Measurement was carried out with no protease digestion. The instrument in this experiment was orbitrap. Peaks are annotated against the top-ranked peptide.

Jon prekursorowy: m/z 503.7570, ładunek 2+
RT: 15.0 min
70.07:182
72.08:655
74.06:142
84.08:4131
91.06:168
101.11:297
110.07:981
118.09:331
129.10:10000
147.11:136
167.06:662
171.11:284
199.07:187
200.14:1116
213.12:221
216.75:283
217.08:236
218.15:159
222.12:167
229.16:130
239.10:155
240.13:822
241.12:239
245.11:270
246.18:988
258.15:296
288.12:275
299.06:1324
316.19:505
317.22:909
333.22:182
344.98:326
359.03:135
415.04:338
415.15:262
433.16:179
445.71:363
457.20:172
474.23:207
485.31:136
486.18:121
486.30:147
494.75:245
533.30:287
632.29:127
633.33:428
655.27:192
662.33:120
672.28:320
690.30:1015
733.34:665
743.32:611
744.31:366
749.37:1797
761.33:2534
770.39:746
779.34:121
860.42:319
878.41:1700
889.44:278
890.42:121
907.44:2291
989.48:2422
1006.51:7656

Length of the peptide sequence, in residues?
9 amino acid residues.

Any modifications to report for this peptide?
The answer is no.

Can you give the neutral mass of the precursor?
Result 1005.499 Da; calc: (m/z − 1.00728) × 2.

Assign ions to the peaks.
y1 118.09 | y2 246.18 | y3 317.22 | y5 533.30 | y7 749.37 | y8 878.41 | b2 258.15 | b4 474.23 | b6 690.30 | b7 761.33 | b8 889.44 | y2-NH3 229.16 | b2-H2O 240.13 | b2-NH3 241.12 | b4-NH3 457.20 | b6-H2O 672.28 | b7-H2O 743.32 | b7-NH3 744.31 | a1 101.11 | a7 733.34 | parent-H2O^2 494.75 | parent 1006.51 | internal-SEA 288.12 | immonium V 72.08 | immonium K-NH3 84.08

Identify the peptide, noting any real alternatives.
KESESEAKV
Estimated confidence: confident

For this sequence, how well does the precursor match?
The error is +1.6 ppm, given a calculated m/z of 503.7562.

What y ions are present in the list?
y1, y2, y3, y5, y7 and y8.

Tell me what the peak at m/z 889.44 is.
You are looking at b8 at m/z 889.44, which corresponds to the first 8 residues (KESESEAK), charge 1+.